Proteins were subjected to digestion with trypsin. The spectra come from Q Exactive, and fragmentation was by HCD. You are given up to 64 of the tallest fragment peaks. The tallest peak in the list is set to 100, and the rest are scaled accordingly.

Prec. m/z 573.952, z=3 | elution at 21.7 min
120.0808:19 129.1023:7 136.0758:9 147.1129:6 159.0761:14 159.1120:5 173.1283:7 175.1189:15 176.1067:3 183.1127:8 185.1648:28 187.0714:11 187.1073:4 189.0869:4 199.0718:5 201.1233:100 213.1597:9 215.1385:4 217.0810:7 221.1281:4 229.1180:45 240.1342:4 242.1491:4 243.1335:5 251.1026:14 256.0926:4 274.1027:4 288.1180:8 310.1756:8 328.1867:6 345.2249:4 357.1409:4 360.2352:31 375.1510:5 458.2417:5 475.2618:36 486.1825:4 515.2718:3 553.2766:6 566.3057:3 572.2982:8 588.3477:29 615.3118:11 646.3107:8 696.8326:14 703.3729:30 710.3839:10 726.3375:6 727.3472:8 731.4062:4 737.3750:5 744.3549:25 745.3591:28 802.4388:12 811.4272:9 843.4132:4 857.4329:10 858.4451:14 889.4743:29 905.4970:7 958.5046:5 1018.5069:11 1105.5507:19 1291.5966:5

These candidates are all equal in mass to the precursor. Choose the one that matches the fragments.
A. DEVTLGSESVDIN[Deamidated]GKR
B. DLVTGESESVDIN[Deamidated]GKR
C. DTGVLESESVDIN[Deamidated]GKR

Option B.

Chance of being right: 99%
Explained peaks:
175.12 → y_1 +R
360.24 → y_3 +GK
475.26 → y_4 +N[Deamidated]
588.35 → y_5 +I
703.37 → y_6 +D
802.44 → y_7 +V
889.47 → y_8 +S
1018.51 → y_9 +E
1105.55 → y_10 +S
553.28 → y_10 2+
646.31 → y_12 2+ +GE
696.83 → y_13 2+ +T
229.12 → b_2 +DL
328.19 → b_3 +V
310.18 → b_3-H2O
201.12 → a_2
159.08 → int TG
159.11 → int SV-CO
185.16 → int LV-CO
187.07 → int GE
187.11 → int SV
189.09 → int ES-CO
199.07 → int ES-H2O
213.16 → int LV
217.08 → int ES
256.09 → int GES-H2O
274.10 → int GES
288.12 → int TGE
375.15 → int TGES